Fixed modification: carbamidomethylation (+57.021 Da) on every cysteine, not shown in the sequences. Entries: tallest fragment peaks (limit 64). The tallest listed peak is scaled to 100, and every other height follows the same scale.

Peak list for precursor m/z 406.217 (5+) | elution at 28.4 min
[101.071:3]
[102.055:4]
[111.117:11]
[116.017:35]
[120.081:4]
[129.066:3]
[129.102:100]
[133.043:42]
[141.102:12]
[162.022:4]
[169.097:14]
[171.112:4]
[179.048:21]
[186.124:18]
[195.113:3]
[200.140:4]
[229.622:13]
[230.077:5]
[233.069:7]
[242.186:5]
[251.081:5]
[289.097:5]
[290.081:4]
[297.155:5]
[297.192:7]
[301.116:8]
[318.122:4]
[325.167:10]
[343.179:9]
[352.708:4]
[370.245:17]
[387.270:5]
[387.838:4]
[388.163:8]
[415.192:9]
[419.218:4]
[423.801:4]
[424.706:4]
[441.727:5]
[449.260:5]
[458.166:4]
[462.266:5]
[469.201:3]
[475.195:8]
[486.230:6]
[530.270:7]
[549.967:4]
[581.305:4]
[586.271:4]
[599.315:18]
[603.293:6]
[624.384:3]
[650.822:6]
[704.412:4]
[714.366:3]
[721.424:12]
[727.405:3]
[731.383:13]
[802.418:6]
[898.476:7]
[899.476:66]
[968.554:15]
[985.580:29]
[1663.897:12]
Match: GKNDAIKIGACPAKKPAQC
Estimated confidence: secure
Molecular formula: C85H147N27O26S2; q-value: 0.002; Source protein: Antileukoproteinase (Slpi, P97430); Organism: Mus musculus; Measured neutral mass: 2026.049 Da
Fragment matches: 101.071 [Imm-Q], 133.043 [Imm-C(cam)], 169.097 [b2-NH3], 179.048 [y1], 186.124 [b2], 289.097 [y2-H2O], 290.081 [y2-NH3], 297.155 [internal PAQ], 297.192 [internal PAK], 301.116 [internal NDA], 370.245 [internal KIGA], 415.192 [b4], 441.727 [y8-NH3++], 449.260 [b9++], 458.166 [y4-NH3], 469.201 [b5-NH3], 475.195 [y4], 486.230 [b5], 581.305 [b6-H2O], 586.271 [y5-NH3], 599.315 [b6], 603.293 [y5], 650.822 [y12++], 714.366 [y6-NH3], 727.405 [b7], 731.383 [y6], 802.418 [y7], 899.476 [y8], 968.554 [b10]

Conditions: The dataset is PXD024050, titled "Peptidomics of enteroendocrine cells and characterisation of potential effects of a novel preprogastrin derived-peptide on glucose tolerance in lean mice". Organism(s): Mus musculus. Protease: none. The mass spectrometer used for acquisition was Q Exactive.